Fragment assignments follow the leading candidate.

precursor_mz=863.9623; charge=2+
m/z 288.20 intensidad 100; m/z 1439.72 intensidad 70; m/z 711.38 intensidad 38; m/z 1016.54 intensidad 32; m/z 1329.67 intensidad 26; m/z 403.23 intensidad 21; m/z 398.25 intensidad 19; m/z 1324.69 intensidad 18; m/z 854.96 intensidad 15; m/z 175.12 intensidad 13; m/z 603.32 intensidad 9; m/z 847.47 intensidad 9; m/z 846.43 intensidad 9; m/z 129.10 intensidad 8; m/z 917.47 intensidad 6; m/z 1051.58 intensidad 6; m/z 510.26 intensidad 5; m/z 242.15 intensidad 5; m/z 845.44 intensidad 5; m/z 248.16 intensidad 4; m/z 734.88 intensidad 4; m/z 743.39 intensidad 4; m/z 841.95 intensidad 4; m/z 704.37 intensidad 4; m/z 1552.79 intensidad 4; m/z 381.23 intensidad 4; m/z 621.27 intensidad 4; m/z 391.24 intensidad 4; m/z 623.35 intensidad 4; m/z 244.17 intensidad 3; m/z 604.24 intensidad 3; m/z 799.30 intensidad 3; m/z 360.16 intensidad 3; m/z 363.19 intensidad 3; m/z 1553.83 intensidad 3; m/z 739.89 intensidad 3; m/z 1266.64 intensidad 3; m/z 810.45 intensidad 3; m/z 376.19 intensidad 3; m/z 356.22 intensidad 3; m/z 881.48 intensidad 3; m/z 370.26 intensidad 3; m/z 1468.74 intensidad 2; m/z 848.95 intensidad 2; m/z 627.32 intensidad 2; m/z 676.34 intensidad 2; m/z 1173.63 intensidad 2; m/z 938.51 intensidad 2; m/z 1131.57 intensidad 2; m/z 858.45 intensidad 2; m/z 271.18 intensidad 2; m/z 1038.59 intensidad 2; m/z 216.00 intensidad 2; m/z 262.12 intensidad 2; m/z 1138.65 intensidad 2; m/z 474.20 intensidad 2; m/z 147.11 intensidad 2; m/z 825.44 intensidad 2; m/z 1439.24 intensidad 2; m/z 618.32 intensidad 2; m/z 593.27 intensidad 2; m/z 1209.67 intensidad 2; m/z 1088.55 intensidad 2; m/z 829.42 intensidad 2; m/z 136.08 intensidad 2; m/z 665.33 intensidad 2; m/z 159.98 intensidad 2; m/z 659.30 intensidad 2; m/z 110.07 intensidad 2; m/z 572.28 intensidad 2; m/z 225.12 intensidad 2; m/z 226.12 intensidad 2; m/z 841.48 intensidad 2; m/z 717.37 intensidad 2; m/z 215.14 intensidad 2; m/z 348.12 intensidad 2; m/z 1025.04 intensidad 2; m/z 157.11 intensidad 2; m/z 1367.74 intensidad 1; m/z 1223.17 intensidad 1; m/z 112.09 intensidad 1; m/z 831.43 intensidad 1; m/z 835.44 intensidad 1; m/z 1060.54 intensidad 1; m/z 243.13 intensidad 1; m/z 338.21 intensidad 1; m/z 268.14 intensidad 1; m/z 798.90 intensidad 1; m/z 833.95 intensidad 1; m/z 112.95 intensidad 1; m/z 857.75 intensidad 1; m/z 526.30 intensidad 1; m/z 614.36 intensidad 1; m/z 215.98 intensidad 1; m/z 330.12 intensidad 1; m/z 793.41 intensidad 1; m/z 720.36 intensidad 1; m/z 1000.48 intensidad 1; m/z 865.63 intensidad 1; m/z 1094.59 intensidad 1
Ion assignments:
mz,ion
112.09,imm(R-NH3)
157.11,y(1)-H2O
175.12,y(1)
225.12,b(2)-NH3
242.15,b(2)
271.18,y(2)-NH3
288.20,y(2)
370.26,a(3)
381.23,b(3)-NH3
398.25,b(3)
403.23,y(3)
526.30,b(10)++
572.28,y(5)-NH3
659.30,y(6)-NH3
665.33,y(13)++
711.38,b(6)
720.36,b(14)++
734.88,y(14)-NH3++
743.39,y(14)++
798.90,y(15)-NH3++
810.45,b(7)
846.43,y(8)
854.96,prec-H2O++
881.48,b(8)
917.47,y(9)
938.51,b(9)
1016.54,y(10)
1051.58,b(10)
1131.57,y(11)
1209.67,b(12)
1324.69,b(13)
1329.67,y(13)
1439.72,b(14)
1468.74,y(14)-NH3
1552.79,b(15)
First choice: IQRPTDVAGLSADDLR (99%)
Modifications: none | Elemental formula: C72H123N23O26 | Calculated monoisotopic mass: 1725.9010 Da | Matched intensity: 72% | Backbone bonds with an ion: 12 of 15 | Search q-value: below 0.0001 | Protein match: 1-deoxy-D-xylulose-5-phosphate synthase (dxs, Q72CD3) | Organism: Nitratidesulfovibrio vulgaris | Precursor neutral mass: 1725.910 Da | Order not fixed by the main ion series: I1-Q2, P4-T5, S11-A12

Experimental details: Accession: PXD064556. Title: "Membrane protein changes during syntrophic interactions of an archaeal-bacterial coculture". Species listed for the study: Nitratidesulfovibrio vulgaris str. Hildenborough and Methanococcus maripaludis S2. Experimental condition: material: whole cells; medium: CCMA medium, anaerobic, 37 °C; time: stationary phase. Digested with trypsin. Fragmentation by HCD; spectra measured on Orbitrap Exploris 480.